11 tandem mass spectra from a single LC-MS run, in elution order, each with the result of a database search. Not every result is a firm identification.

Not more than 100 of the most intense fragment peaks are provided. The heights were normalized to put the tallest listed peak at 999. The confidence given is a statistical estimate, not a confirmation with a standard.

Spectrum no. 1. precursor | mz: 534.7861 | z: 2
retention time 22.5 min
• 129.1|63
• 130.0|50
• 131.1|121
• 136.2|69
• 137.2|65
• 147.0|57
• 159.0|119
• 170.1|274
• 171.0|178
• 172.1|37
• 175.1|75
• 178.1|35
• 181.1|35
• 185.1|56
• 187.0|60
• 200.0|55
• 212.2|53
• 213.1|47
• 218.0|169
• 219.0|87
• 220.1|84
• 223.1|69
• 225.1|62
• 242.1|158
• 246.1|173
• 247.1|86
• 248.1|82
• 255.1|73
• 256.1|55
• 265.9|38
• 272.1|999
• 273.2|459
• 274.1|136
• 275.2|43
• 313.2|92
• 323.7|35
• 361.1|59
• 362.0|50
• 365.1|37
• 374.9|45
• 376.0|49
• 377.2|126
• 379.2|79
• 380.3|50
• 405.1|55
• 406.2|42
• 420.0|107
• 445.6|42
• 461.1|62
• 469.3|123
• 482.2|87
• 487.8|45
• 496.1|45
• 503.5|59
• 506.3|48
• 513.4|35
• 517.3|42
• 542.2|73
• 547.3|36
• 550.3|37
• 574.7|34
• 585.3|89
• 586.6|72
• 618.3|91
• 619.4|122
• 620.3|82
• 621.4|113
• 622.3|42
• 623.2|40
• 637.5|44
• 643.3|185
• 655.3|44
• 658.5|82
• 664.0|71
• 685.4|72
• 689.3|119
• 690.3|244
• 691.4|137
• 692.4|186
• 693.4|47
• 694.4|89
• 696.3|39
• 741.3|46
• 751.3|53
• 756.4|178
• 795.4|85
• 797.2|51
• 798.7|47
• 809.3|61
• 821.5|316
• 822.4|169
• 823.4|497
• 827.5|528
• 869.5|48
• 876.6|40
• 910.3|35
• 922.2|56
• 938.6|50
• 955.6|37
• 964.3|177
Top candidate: LQALTGNEGR(+10) - favoured
Peaks accounted for:
185.1	y1
542.2	y5
643.3	y6
756.4	y7
827.5	y8
955.6	y9
313.2	b3
242.1	y2 or b2

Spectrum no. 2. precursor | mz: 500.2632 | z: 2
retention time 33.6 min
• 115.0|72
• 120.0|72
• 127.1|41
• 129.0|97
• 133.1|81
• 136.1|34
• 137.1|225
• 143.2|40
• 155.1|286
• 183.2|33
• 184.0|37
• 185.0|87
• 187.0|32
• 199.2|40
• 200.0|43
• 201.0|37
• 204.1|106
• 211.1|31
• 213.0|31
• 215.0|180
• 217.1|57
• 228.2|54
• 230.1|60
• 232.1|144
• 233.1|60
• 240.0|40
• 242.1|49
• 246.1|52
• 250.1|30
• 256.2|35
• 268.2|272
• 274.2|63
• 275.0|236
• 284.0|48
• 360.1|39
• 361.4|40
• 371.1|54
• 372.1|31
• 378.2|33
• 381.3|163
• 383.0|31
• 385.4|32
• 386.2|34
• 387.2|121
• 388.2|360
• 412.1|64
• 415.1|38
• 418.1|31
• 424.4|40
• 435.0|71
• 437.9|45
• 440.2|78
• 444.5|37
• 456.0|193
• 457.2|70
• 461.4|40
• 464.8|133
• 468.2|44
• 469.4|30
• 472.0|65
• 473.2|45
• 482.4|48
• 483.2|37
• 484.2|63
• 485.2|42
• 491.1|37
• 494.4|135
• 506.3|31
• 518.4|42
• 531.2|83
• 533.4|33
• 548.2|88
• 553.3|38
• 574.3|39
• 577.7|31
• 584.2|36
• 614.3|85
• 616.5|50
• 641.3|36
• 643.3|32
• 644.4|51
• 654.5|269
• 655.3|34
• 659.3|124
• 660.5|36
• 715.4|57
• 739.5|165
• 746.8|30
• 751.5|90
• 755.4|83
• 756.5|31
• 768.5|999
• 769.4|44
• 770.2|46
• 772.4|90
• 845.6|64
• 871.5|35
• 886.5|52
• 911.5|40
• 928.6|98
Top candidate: AC(cam)NC(cam)LLLK(+8) - secure
Peaks accounted for:
155.1	y1
268.2	y2
381.3	y3
494.4	y4
654.5	y5
768.5	y6
928.6	y7
464.8	y7²⁺
232.1	b2
137.1	y1-H2O
751.5	y6-NH3
911.5	y7-NH3
715.4	b6-NH3
204.1	a2
655.3	y5 M+1
769.4	y6 M+1

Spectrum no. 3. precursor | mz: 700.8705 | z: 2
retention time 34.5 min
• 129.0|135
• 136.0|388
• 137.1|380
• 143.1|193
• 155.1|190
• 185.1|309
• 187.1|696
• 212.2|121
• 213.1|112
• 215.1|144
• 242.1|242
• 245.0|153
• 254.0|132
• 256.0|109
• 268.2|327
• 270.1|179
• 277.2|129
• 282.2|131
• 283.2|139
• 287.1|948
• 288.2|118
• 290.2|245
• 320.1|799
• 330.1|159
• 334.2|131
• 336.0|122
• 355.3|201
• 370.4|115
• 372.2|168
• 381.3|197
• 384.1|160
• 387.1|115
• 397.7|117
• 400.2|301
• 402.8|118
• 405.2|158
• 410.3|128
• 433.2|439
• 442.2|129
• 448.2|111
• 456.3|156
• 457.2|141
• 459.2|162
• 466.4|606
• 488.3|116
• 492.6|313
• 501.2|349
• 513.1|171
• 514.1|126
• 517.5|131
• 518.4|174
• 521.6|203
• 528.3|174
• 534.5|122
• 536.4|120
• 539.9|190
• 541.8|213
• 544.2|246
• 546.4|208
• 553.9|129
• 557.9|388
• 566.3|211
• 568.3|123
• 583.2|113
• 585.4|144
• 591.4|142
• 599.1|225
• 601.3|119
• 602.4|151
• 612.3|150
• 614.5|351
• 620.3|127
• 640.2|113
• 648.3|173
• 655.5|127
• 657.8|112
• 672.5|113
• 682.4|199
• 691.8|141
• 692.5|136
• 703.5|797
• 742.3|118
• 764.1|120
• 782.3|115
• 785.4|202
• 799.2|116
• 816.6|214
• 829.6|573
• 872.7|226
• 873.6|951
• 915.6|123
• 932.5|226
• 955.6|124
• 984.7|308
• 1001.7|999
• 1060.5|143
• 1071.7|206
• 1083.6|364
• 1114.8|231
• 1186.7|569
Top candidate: TLDELSQGTTTVK(+8) - secure
Peaks accounted for:
155.1	y1
355.3	y3
456.3	y4
614.5	y6
742.3	y7
829.6	y8
1071.7	y10
536.4	y10²⁺
1186.7	y11
215.1	b2
330.1	b3
459.2	b4
187.1	a2

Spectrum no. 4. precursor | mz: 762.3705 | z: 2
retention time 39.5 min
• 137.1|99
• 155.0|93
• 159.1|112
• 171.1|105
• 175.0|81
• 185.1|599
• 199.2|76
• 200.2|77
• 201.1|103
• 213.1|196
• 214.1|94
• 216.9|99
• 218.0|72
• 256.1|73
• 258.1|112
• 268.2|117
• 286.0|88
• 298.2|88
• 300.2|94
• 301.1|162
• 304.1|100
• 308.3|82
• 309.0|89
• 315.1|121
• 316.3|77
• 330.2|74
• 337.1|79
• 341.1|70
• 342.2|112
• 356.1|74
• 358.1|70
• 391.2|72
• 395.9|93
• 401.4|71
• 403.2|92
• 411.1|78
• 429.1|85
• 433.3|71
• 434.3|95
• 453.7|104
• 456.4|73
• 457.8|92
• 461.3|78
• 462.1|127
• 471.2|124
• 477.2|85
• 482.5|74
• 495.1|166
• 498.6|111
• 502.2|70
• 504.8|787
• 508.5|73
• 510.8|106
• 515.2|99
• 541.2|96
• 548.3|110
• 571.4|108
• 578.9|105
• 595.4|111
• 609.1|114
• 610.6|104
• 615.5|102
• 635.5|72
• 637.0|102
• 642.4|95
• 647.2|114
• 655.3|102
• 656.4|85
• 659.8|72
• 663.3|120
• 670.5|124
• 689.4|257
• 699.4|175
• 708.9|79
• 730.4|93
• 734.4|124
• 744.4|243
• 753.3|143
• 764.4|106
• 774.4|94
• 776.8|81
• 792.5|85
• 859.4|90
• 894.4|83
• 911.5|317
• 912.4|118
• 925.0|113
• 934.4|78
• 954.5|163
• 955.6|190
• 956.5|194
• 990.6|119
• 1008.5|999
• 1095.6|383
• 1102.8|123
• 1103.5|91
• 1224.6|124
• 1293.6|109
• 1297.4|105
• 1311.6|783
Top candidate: VISESPPDQWEAR(+10) - secure
Peaks accounted for:
185.1	y1
256.1	y2
571.4	y4
699.4	y5
911.5	y7
456.4	y7²⁺
1008.5	y8
504.8	y8²⁺
1095.6	y9
1224.6	y10
1311.6	y11
213.1	b2
300.2	b3
1293.6	y11-H2O
595.4	b6-H2O
401.4	a4
753.3	prec-H2O²⁺
159.1	immonium W
912.4	y7 M+1

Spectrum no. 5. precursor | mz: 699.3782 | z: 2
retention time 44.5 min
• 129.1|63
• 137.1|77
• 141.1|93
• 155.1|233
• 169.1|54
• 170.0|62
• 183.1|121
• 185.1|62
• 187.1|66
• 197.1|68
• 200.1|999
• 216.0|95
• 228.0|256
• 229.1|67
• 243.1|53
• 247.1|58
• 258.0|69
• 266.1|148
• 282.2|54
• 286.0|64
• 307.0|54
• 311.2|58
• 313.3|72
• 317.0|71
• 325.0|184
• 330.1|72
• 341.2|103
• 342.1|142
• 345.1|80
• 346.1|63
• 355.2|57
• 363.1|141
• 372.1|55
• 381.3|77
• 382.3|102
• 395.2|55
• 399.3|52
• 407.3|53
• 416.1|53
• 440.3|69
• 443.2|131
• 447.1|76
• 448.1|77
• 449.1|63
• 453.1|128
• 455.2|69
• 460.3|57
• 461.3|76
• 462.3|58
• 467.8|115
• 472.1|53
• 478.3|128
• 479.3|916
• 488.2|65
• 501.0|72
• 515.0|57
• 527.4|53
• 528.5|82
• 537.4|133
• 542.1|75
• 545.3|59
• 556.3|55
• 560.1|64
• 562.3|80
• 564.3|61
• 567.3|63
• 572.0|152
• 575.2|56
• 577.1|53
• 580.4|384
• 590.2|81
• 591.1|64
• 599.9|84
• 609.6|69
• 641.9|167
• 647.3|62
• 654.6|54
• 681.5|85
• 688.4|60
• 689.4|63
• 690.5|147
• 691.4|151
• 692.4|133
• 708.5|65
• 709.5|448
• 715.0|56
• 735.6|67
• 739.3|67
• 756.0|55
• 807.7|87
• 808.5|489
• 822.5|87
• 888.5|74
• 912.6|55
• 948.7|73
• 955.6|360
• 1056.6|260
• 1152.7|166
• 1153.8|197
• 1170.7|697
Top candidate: NINTFVETPVQK(+8) - secure
Peaks accounted for:
155.1	y1
382.3	y3
479.3	y4
580.4	y5
709.5	y6
355.2	y6²⁺
808.5	y7
955.6	y8
478.3	y8²⁺
1056.6	y9
1170.7	y10
342.1	b3
443.2	b4
590.2	b5
689.4	b6
137.1	y1-H2O
266.1	y2-NH3
461.3	y4-H2O
1152.7	y10-H2O
325.0	b3-NH3
200.1	a2
562.3	a5
690.5	prec-H2O²⁺

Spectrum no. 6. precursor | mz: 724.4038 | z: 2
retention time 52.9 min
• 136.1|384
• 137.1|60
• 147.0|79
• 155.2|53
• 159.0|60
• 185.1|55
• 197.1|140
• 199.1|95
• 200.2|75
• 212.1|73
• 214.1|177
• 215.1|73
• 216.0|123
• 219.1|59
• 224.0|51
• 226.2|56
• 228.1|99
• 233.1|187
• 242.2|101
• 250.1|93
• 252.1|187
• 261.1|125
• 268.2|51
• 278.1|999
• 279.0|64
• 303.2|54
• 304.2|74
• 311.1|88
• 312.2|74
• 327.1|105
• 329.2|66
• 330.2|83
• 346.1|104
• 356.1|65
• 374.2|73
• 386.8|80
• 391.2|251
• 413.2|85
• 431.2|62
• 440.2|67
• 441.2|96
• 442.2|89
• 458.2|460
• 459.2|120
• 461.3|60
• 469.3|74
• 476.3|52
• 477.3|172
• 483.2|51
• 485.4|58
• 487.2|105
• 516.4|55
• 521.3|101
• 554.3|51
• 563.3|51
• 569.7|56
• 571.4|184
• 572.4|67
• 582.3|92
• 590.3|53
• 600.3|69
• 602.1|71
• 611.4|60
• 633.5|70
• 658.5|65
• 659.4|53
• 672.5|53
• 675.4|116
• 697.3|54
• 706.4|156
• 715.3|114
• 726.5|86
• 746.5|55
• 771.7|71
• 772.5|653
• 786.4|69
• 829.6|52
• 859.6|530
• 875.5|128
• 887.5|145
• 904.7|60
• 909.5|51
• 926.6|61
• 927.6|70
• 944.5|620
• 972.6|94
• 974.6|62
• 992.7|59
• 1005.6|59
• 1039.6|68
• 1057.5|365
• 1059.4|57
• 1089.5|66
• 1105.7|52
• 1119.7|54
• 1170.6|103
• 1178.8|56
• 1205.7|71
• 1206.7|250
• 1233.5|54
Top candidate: QLSFISPPTPQPK(+8) - secure
Peaks accounted for:
155.2	y1
252.1	y2
477.3	y4
675.4	y6
772.5	y7
386.8	y7²⁺
859.6	y8
972.6	y9
1119.7	y10
1206.7	y11
242.2	b2
329.2	b3
476.3	b4
311.1	b3-H2O
458.2	b4-H2O
571.4	b5-H2O
214.1	a2
715.3	prec-H2O²⁺

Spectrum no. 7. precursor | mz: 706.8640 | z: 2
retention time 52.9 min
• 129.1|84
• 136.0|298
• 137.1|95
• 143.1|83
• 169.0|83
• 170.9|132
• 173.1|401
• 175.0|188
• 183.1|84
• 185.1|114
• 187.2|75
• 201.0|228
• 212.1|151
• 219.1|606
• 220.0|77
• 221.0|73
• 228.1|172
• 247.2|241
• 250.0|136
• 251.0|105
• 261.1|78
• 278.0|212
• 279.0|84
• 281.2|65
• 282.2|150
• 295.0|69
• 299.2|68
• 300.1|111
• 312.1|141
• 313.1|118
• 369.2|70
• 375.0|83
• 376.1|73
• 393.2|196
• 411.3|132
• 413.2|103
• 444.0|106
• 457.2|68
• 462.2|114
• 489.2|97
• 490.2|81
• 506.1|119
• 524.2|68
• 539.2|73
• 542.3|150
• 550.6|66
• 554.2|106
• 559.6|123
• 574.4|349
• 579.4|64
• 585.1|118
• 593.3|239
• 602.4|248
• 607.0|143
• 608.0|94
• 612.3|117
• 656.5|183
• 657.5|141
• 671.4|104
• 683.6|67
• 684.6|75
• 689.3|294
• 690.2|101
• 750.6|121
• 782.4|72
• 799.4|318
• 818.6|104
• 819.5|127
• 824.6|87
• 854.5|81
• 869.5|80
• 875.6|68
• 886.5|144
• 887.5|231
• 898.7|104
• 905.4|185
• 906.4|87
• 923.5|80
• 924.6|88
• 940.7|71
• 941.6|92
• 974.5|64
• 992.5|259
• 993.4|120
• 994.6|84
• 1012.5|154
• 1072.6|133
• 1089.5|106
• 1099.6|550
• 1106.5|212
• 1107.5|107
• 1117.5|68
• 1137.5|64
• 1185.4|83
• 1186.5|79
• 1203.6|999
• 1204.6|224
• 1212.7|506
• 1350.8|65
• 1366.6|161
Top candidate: TVLSNVQEELDR(+10) - secure
Peaks accounted for:
185.1	y1
300.1	y2
413.2	y3
542.3	y4
671.4	y5
799.4	y6
1012.5	y8
1099.6	y9
550.6	y9²⁺
1212.7	y10
607.0	y10²⁺
656.5	y11²⁺
201.0	b2
282.2	y2-H2O
524.2	y4-H2O
782.4	y6-NH3
183.1	b2-H2O
173.1	a2

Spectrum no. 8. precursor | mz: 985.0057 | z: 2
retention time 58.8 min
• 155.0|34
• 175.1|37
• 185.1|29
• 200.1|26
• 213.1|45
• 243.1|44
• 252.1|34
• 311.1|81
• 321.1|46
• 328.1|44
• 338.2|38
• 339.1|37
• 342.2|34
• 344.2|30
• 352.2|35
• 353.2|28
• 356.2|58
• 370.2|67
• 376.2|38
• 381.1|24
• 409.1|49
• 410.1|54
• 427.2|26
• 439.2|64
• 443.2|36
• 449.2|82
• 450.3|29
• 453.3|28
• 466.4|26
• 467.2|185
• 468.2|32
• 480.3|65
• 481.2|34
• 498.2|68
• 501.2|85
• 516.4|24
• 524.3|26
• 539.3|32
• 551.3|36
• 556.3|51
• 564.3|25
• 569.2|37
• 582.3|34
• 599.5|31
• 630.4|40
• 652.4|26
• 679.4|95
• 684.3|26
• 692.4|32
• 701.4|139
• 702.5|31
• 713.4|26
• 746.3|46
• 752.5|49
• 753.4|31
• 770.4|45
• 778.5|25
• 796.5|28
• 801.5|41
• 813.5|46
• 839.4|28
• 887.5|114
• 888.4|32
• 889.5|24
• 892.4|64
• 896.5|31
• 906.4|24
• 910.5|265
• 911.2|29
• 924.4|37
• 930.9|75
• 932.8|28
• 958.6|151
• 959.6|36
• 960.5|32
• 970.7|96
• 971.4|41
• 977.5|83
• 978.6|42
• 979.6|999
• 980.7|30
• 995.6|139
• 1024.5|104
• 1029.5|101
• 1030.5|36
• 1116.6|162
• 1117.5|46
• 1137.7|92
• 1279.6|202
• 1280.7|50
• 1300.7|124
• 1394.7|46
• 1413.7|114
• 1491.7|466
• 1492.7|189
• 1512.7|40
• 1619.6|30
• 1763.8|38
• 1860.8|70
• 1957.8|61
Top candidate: ITNQVIYLNPPIEEC(cam)R(+10) - probable
Peaks accounted for:
185.1	y1
813.5	y6
910.5	y7
1024.5	y8
1137.7	y9
1300.7	y10
1413.7	y11
1512.7	y12
556.3	b5
328.1	y2-NH3
892.4	y7-H2O
311.1	b3-H2O
439.2	b4-H2O
539.3	b5-NH3
652.4	b6-NH3

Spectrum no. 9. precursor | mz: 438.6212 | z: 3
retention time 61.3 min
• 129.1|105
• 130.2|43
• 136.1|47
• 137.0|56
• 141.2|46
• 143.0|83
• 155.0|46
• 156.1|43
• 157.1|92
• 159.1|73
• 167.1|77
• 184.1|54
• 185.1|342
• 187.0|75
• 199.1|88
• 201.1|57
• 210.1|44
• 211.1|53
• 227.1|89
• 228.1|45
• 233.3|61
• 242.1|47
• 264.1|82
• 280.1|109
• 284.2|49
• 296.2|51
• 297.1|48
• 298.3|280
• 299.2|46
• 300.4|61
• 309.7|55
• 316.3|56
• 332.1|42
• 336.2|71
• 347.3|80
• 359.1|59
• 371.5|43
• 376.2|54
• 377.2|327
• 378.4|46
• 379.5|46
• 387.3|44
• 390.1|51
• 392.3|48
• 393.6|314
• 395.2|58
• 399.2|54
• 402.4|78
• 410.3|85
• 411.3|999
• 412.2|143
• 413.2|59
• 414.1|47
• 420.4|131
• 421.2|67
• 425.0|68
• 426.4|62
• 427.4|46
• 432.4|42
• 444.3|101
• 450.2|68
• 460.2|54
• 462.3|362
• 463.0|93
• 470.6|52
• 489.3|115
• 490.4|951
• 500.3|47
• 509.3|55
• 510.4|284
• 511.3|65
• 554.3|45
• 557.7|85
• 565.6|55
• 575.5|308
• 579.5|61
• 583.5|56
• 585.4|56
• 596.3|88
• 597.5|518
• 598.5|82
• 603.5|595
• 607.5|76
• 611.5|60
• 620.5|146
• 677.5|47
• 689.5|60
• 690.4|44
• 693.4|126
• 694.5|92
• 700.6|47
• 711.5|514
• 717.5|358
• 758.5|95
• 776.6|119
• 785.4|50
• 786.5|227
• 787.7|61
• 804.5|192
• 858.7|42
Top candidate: R(+10)PLLLNSVLLR(+10) - secure
Peaks accounted for:
185.1	y1
298.3	y2
411.3	y3
510.4	y4
597.5	y5
711.5	y6
264.1	b2
377.2	b3
490.4	b4
603.5	b5
717.5	b6
804.5	b7
693.4	y6-H2O
347.3	y6-H2O²⁺
786.5	b7-H2O
462.3	a4
378.4	b3 M+1
412.2	y3 M+1
511.3	y4 M+1
598.5	y5 M+1
787.7	b7-H2O M+1

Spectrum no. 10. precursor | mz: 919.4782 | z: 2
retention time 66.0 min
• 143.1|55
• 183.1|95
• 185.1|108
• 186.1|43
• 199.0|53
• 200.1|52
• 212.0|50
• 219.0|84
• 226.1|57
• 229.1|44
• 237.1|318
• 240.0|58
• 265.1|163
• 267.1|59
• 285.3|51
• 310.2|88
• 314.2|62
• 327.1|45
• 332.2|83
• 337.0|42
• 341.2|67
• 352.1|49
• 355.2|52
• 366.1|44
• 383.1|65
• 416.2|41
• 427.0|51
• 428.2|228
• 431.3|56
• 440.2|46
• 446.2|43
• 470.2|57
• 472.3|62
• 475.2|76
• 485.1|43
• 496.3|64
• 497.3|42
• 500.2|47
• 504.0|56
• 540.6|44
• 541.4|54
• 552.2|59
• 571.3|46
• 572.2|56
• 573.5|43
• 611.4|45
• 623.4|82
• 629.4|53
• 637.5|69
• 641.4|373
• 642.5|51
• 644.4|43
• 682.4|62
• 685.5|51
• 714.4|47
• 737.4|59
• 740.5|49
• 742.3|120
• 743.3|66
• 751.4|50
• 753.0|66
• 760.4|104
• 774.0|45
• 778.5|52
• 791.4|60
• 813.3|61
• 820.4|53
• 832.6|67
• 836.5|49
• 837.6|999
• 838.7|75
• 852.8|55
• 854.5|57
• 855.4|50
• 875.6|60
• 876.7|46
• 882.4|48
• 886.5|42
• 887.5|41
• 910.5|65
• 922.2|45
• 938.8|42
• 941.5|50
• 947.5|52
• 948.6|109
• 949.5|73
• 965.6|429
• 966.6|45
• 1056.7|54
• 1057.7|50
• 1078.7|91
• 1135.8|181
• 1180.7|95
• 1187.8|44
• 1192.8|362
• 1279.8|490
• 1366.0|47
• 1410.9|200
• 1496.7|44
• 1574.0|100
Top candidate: TYYMSGGLQPVPIVFR(+10) - secure
Peaks accounted for:
185.1	y1
332.2	y2
431.3	y3
641.4	y5
740.5	y6
837.6	y7
965.6	y8
1078.7	y9
1135.8	y10
1192.8	y11
1279.8	y12
1410.9	y13
1574.0	y14
265.1	b2
428.2	b3
760.4	b7
314.2	y2-H2O
623.4	y5-H2O
948.6	y8-NH3
742.3	b7-H2O
1180.7	b11-NH3
237.1	a2
642.5	y5 M+1
743.3	b7-H2O M+1
838.7	y7 M+1
949.5	y8-NH3 M+1
966.6	y8 M+1

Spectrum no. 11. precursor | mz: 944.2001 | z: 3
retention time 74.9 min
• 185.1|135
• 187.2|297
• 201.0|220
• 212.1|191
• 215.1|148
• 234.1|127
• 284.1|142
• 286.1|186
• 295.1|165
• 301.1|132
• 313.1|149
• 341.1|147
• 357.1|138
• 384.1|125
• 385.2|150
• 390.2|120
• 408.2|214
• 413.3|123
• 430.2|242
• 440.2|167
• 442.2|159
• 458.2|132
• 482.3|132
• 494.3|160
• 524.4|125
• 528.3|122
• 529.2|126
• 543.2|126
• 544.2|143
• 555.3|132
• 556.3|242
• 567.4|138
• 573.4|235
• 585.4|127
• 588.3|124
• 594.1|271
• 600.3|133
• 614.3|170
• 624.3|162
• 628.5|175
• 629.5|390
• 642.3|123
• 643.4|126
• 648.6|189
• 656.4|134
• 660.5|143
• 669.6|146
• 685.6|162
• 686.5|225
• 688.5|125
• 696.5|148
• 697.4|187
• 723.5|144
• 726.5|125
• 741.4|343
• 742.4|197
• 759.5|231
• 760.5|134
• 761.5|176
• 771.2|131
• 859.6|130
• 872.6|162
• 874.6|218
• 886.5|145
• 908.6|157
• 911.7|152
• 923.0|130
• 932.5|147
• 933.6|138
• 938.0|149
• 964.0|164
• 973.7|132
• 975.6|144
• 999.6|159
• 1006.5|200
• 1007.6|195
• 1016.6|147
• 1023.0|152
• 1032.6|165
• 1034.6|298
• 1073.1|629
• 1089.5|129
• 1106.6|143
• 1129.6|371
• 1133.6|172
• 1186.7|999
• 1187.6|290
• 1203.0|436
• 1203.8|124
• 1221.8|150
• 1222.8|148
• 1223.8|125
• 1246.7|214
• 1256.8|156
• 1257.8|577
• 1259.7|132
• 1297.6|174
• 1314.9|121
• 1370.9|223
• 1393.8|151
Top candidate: NPTLFIFAENDVVIPLK(+8)DVSLLTQK(+8) - secure
Peaks accounted for:
384.1	y3
697.4	y6
911.7	y8
1257.8	y11
629.5	y11²⁺
1370.9	y12
964.0	y17²⁺
999.6	y18²⁺
1073.1	y19²⁺
1203.0	y21²⁺
1259.7	y22²⁺
212.1	b2
313.1	b3
573.4	b5
686.5	b6
295.1	b3-H2O
408.2	b4-H2O
555.3	b5-H2O
886.5	b8-H2O
1129.6	y20²⁺ or b10-H2O

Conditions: Source species: Homo sapiens. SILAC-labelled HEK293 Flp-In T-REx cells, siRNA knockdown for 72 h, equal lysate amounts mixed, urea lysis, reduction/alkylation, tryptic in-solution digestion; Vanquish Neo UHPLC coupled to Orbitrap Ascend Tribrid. Conditions of this sample: strain: HEK293 Flp-In T-REx; material: whole cell lysate; medium: SILAC DMEM high glucose with 10% dialyzed FBS; time: 72 h after siRNA transfection; silac mix: TRABD siRNA versus non-targeting siRNA. Proteins were cut into peptides with trypsin. Fragmentation: HCD; instrument: Orbitrap Ascend. Fragment tolerance: 0.5 m/z.